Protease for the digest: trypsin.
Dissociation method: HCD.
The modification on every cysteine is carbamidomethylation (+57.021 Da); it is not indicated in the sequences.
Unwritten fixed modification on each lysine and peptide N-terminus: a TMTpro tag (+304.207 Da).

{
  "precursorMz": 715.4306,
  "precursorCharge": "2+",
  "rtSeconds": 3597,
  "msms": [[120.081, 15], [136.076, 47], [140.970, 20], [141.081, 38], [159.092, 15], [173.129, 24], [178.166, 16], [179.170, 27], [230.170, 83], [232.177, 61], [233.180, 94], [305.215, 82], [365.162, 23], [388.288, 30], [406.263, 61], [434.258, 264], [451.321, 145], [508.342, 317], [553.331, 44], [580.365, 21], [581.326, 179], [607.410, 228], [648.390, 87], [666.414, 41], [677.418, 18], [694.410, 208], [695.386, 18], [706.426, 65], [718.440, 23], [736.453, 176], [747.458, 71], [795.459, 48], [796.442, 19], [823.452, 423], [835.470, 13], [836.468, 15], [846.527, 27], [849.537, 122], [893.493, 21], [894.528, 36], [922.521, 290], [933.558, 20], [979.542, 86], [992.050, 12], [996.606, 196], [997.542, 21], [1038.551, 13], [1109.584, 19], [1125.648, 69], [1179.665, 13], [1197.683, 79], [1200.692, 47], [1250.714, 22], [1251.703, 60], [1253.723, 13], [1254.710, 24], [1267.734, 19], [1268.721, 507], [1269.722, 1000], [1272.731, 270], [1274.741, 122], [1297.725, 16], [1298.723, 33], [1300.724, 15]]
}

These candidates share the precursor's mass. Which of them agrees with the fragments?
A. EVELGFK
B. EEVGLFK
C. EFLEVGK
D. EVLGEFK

Select C (EFLEVGK). Number of matched b and y ions: 4 for A, 4 for B, 12 for C and 4 for D.

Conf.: near certain
Peaks accounted for: 120.081 Imm-F, 305.215 intact tag, 406.263 a_1, 434.258 b_1, 451.321 y_1, 508.342 y_2, 553.331 a_2, 581.326 b_2, 607.410 y_3, 666.414 a_3, 694.410 b_3, 706.426 parent-H2O²⁺, 718.440 y_4-H2O, 736.453 y_4, 795.459 a_4, 823.452 b_4, 849.537 y_5, 894.528 a_5, 922.521 b_5, 979.542 b_6, 996.606 y_6